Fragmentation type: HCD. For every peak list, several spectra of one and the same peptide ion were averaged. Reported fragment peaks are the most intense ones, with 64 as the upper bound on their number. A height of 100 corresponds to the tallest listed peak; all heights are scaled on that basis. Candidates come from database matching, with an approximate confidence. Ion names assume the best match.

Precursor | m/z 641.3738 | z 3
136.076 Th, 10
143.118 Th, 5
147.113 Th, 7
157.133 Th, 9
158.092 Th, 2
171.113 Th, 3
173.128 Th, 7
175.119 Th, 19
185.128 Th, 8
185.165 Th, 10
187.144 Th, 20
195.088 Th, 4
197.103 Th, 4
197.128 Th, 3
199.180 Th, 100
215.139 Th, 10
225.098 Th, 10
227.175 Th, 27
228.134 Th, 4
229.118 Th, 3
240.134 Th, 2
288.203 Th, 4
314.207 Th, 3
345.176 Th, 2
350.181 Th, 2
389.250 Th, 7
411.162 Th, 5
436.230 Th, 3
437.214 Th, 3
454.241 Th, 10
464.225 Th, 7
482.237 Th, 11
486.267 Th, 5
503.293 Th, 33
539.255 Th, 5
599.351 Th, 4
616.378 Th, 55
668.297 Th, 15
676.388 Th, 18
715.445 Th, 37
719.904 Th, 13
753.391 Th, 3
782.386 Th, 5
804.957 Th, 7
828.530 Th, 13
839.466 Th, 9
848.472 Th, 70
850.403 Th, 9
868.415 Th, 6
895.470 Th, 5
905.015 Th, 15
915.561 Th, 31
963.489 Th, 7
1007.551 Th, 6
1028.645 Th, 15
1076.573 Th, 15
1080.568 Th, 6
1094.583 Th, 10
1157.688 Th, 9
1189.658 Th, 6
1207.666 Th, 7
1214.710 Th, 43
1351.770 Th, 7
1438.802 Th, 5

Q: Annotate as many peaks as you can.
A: y1 175.12 | y2 288.20 | y3 389.25 | y4 503.29 | y5 616.38 | y6 715.45 | y7 828.53 | y8 915.56 | y9 1028.65 | y10 1157.69 | y11 1214.71 | y12 1351.77 | y12++ 676.39 | y13 1438.80 | y13++ 719.90 | y15++ 804.96 | y16++ 848.47 | y17++ 905.02 | b2 227.18 | b3 314.21 | b10 1007.55 | b11 1094.58 | b12 1207.67 | y1-NH3 158.09 | y4-NH3 486.27 | y5-NH3 599.35 | y16-H2O++ 839.47 | b11-H2O 1076.57 | b12-H2O 1189.66 | a2 199.18 | internal GI-CO 143.12 | internal GI 171.11 | internal TL-CO 187.14 | internal HG 195.09 | internal SH-CO 197.10 | internal TL-H2O 197.13 | internal TL 215.14 | internal SH 225.10 | internal LN 228.13 | internal SGIS 345.18 | internal SHGE 411.16 | internal HGEI 437.21

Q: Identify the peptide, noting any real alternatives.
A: IISGISHGEISLVLNTLR, 99%

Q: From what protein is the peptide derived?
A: Mannosyl-3-phosphoglycerate phosphatase (yedP, P76329), residues 91 to 108.